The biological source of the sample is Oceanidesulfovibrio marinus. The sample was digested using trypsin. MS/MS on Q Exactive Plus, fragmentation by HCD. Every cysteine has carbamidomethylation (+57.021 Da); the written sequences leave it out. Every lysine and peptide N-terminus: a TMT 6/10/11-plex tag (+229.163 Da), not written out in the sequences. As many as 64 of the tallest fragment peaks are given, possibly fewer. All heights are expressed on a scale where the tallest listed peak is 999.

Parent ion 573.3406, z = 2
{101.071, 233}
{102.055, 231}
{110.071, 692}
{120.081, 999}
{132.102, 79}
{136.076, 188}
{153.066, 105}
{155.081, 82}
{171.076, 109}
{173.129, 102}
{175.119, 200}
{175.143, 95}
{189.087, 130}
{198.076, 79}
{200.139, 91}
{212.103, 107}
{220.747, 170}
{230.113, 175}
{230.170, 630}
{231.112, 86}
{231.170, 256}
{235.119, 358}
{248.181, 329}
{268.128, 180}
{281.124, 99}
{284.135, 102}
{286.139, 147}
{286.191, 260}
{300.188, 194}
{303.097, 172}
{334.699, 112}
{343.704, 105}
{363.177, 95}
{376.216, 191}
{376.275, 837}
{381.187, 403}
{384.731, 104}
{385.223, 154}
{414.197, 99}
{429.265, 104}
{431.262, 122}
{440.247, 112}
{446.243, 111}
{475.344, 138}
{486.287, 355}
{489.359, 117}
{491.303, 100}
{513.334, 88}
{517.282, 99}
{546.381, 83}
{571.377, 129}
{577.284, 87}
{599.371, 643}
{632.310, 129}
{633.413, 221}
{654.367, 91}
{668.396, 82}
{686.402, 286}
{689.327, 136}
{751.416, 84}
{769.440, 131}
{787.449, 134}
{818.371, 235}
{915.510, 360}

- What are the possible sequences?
  AQGISTQVL, probability 99%

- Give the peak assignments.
  101.071	imm(Q)
132.102	y1
230.170	cleaved tag
231.170	y2
429.265	b2
486.287	b3
571.377	a4
599.371	b4
668.396	b5-H2O
686.402	b5
769.440	b6-H2O
787.449	b6
915.510	b7

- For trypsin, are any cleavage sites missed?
  No missed cleavages.

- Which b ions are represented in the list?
  b2, b3, b4, b5, b6 and b7.